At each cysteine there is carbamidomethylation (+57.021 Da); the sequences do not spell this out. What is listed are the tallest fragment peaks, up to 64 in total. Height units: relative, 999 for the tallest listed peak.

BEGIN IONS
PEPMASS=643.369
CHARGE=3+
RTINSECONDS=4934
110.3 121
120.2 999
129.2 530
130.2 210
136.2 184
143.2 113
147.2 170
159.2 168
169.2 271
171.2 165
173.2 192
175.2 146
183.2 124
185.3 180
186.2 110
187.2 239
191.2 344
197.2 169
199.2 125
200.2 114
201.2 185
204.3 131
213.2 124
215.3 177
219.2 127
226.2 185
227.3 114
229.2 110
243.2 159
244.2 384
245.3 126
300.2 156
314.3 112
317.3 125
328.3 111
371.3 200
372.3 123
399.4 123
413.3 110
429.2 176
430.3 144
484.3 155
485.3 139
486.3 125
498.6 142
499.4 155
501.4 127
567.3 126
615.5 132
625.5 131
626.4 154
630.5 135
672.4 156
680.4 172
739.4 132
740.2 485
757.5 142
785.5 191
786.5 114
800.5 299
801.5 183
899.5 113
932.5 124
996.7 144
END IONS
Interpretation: DKELWLFPVGIEALIGK
Posterior probability: 99%
Modified residues: none
Elemental formula: C93H146N20O24
Cleavages seen: 11 of 16
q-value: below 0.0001
Protein: Ribosomal RNA small subunit methyltransferase F (rsmF, P76273)
Residues: 361-377
Fragment annotation:
mz,ion
147.2,y1
204.3,y2
317.3,y3
501.4,y5
630.5,y6
800.5,y8
899.5,y9
996.7,y10
244.2,b2
672.4,b5
785.5,b6
932.5,b7
129.2,y1-H2O
226.2,b2-H2O
187.2,b3²⁺ or y2-NH3
120.2,immonium F
159.2,immonium W
786.5,b6 M+1
801.5,y8 M+1

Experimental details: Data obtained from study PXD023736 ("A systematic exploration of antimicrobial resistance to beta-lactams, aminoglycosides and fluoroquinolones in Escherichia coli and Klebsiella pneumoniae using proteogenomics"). The origin of the sample is Escherichia coli. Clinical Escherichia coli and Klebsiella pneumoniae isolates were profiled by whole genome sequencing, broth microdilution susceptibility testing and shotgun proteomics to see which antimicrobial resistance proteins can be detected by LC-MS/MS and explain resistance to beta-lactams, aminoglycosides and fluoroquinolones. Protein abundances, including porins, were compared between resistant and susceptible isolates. Experimental condition: material: cell pellet; medium: Mueller-Hinton II broth; time: overnight culture. Enzymatic digestion was performed using trypsin. Setup: Orbitrap Fusion Lumos, HCD. Fragment tolerance: 0.5 m/z.